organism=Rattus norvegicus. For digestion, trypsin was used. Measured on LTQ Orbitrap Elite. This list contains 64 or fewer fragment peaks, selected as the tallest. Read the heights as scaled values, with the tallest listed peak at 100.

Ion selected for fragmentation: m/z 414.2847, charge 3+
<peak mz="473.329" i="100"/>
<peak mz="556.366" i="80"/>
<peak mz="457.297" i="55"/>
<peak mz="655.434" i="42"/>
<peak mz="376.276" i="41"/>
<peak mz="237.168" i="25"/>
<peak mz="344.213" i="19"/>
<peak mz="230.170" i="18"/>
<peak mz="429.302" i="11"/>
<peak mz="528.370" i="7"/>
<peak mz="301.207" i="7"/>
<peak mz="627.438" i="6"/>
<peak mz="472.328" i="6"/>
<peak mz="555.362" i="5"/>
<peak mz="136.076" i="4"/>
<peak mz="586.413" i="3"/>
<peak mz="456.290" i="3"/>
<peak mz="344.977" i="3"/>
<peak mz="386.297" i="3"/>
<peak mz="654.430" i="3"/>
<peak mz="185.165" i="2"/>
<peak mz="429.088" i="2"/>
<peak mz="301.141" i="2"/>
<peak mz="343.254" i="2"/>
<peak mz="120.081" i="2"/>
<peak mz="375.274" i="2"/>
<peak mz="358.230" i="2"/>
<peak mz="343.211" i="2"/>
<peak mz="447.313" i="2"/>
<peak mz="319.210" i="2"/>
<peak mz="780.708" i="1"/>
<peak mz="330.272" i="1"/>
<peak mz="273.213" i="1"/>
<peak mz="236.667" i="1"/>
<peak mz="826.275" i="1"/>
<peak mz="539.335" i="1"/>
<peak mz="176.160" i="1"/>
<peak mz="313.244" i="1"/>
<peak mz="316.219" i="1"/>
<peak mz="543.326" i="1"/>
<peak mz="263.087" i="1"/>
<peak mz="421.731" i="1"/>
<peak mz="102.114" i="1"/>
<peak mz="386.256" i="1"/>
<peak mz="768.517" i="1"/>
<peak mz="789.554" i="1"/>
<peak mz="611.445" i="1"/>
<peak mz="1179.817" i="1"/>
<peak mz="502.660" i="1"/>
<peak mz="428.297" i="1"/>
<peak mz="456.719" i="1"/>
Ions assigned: {"y1": 376.276, "y2": 473.329, "y2 2+": 237.168, "y3": 586.413, "b1": 344.213, "b2": 457.297, "b3": 556.366, "b4": 655.434, "b5": 768.517, "b3-NH3": 539.335, "a1": 316.219, "a2": 429.302, "a3": 528.370, "a4": 627.438, "tag ion": 230.170}
Top candidate: [TMT6plex]-NLVVIPK[TMT6plex] [almost certain, 99%]
Mods: a TMT 6/10/11-plex tag on the N-terminus and a TMT 6/10/11-plex tag on K7
Calculated monoisotopic mass: 1239.8320 Da
Precursor error: +0.2 ppm
Matched intensity: 85%
Observed mass: 1239.832 Da